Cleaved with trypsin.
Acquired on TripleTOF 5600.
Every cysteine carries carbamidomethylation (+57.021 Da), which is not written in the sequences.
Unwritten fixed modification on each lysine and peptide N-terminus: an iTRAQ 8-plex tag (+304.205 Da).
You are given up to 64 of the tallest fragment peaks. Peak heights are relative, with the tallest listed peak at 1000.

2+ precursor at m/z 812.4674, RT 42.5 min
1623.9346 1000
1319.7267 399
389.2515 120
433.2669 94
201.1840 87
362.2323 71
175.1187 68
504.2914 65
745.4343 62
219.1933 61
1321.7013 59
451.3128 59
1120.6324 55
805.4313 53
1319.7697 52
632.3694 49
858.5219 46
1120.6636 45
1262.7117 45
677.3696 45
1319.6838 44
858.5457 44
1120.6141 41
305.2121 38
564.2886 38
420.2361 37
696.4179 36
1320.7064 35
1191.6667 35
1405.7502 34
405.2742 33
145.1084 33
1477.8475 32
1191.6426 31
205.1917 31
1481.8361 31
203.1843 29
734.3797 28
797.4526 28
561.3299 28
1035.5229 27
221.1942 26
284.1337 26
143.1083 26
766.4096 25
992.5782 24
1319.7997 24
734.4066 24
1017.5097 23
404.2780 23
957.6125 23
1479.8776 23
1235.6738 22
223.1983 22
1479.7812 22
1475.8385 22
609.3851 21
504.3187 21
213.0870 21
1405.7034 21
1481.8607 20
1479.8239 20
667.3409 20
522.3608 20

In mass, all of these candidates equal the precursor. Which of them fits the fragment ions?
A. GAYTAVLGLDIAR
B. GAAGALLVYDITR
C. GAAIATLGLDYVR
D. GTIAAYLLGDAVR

B fits best.

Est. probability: 99%
Annotated peaks: 175.1187 is y1, 305.2121 is cleaved tag, 362.2323 is b1, 389.2515 is y3, 405.2742 is a2, 433.2669 is b2, 561.3299 is b4, 632.3694 is b5, 667.3409 is y5, 766.4096 is y6, 858.5457 is b7, 957.6125 is b8, 992.5782 is y8, 1120.6324 is y10, 1120.6636 is b9, 1191.6667 is y11, 1235.6738 is b10, 1262.7117 is y12, 1623.9346 is prec